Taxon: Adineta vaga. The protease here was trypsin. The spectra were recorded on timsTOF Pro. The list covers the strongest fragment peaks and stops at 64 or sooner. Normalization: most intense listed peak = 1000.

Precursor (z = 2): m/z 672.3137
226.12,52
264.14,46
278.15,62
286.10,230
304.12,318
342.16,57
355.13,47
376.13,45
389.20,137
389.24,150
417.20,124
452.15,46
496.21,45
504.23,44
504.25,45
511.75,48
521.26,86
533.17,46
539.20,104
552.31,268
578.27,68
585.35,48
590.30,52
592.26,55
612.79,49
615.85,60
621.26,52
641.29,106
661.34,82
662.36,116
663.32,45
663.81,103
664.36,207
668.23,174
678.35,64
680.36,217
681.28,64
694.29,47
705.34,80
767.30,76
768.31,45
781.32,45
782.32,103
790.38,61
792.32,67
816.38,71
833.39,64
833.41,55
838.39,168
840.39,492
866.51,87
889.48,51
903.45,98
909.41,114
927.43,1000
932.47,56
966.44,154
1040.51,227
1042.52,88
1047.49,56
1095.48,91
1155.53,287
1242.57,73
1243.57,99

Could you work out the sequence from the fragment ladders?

The precursor is at m/z 672.3137, its charge is 2+, and its neutral mass is 1342.613 Da.

Start at 19.018 (water plus a proton) and follow the y series from the C-terminus:
y(n) 389.24: +370.22 = a gap that this step does not resolve
y(n) 552.31: +163.07 = Y
y(n) 680.36: +128.05 = Q
y(n) 840.39: +160.03 = C(+57.02)
y(n) 927.43: +87.04 = S
y(n) 1040.51: +113.08 = L/I
y(n) 1155.53: +115.02 = D
y(n) 1242.57: +87.04 = S
Beyond the last y ion, up to the whole peptide (MH+): 101.05 = T

b series, N-terminal end first, starting from the mass of a proton (1.007):
b(n) 304.12: +303.11 = a gap that this step does not resolve
b(n) 417.20: +113.08 = L/I
b(n) 504.23: +87.03 = S
b(n) 792.32: +288.09 = possibly C(+57.02) + Q (order not shown)

Together the steps give TSDLSC[Carbamidomethyl]QY[370.22], with each open stretch written as its mass. Read L as L or I.

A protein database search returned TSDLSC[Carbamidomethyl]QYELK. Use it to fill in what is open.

The gap of 370.22 is ELK, calculated 370.222.
Whole peptide: calculated 1342.607 Da, measured 1342.613.

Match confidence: 0.99
Peak assignments: b3-18 286.10, b3 304.12, a4 389.20, y3 389.24, b4 417.20, b5 504.23, y8-18^2 511.75, int(SC[Carbamidomethyl]QY) 539.20, y4 552.31, y9^2 578.27, y10-18^2 612.79, y5-18 662.36, precursor-17^2 663.81, y5 680.36, b7 792.32, y6 840.39, y7-18 909.41, y7 927.43, y8 1040.51, y9 1155.53, y10 1242.57, y10 M+1 1243.57